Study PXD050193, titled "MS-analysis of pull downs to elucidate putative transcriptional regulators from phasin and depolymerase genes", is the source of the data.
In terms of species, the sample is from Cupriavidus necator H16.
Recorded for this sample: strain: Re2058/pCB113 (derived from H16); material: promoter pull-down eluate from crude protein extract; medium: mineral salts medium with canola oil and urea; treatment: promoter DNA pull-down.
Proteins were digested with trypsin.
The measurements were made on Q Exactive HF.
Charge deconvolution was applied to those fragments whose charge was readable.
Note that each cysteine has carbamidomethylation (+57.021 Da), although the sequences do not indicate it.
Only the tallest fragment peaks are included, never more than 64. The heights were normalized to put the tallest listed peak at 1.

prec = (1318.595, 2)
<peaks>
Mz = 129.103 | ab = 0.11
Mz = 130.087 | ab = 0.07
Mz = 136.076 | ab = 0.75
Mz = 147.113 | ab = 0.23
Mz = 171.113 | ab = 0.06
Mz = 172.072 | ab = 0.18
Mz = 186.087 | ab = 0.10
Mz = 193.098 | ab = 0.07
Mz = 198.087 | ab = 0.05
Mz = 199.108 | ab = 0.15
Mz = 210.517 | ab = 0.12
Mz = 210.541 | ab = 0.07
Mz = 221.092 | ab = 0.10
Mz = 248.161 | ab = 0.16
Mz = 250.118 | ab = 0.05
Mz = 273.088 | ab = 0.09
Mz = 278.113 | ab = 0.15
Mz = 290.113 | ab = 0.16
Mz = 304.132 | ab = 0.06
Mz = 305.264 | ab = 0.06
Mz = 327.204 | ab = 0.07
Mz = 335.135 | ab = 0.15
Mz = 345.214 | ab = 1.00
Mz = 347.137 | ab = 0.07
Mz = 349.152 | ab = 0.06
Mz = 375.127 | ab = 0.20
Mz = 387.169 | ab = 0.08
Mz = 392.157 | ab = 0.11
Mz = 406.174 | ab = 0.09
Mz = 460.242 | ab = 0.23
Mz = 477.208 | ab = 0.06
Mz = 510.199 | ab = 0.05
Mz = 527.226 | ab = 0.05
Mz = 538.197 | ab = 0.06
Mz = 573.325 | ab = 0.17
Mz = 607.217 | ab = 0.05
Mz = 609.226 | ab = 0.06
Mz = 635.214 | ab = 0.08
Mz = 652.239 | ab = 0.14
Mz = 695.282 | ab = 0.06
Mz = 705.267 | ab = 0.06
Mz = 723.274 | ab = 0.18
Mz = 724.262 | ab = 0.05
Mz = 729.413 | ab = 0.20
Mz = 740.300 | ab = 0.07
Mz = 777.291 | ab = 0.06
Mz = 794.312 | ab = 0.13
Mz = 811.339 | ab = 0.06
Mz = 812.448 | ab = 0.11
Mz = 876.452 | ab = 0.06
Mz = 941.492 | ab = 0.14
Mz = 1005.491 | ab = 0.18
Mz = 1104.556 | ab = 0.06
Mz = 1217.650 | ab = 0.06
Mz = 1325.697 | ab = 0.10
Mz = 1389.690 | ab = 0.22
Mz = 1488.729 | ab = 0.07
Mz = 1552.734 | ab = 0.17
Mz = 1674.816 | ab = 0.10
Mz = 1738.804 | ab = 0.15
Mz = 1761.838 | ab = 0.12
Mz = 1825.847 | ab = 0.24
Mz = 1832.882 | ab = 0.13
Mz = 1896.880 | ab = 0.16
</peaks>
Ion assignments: 345.214 y3, 136.076 imm. Y, 1825.847 y17, 147.113 y1, 460.242 y4, 1389.690 y13, 729.413 y7, 375.127 b4-17, 1005.491 y9, 723.274 b7-17, 172.072 b2, 573.325 y5, 1552.734 y14, 1896.880 y18, 248.161 y2, 278.113 int. NY, 1738.804 y16, 335.135 b3, 199.108 int. PT, 941.492 y9-64, 652.239 b6-17, 1832.882 y18-64, 794.312 b8-17, 129.103 y1-18, 812.448 y8-64, 392.157 b4, 1674.816 y16-64, 1325.697 y13-64, 221.092 int. YG, 186.087 int. NA, 406.174 int. GYNA, 193.098 int. YG-28, 130.087 y1-17, 327.204 y3-18, 740.300 b7, 171.113 int. PT-28, 876.452 y8, 1217.650 y11, 304.132 int. M(+15.99)GV, 349.152 int. YNA, 538.197 b5-17, 811.339 b8, 1104.556 y10, 250.118 int. NY-28
Candidate: GNYGYNAASGEYGDLVEM(+15.99)GVLDPTK
Confidence: secure, 99%
PTMs: oxidation on M18
Molecular formula: C114H170N28O42S
Theoretical neutral mass: 2635.1748 Da
Explained intensity: 83%
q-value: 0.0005
Protein's organism: Cupriavidus necator
Order taken from the database: G1-N2, Y5-A7, G10-E11, G13-D14, G19-V20